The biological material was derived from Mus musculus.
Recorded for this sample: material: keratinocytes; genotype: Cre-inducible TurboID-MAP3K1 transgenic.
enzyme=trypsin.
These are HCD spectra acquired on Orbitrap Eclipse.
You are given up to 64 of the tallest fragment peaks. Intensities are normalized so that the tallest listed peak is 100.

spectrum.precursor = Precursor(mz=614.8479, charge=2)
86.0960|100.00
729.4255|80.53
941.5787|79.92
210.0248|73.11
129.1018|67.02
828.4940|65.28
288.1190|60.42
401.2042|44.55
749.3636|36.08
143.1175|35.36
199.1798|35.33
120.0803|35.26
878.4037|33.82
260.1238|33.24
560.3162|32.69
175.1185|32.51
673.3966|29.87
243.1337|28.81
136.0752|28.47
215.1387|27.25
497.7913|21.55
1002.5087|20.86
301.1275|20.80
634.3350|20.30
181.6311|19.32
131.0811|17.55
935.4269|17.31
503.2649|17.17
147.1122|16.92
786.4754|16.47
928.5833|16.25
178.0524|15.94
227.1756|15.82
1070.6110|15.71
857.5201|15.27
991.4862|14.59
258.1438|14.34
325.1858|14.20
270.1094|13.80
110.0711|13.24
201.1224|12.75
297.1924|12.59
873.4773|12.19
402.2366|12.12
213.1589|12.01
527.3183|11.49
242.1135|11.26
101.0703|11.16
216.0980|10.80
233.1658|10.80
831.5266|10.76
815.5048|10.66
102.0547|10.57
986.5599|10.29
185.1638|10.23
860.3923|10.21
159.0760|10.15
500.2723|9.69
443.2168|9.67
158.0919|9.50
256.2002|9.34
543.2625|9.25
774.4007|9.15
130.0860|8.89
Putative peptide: [+57.0215]-TELVLLEQAR (prob. 75%); else TE[+57.0215]LVLLEQAR (prob. 10%)
The doubt is over which residue is modified.
From protein: AHNAK nucleoprotein 2 (Ahnak2, A0A7N9VR94) | Protein positions: 3479-3488 | Organism: Mus musculus | Neutral mass: 1227.681 Da
Explained peaks (best match): 175.1185 (y1), 729.4255 (y6), 828.4940 (y7), 941.5787 (y8), 1070.6110 (y9), 159.0760 (b1), 288.1190 (b2), 401.2042 (b3), 500.2723 (b4), 158.0919 (y1-NH3), 270.1094 (b2-H2O), 131.0811 (a1), 260.1238 (a2), 86.0960 (Imm-L/I), 101.0703 (Imm-Q), 102.0547 (Imm-E)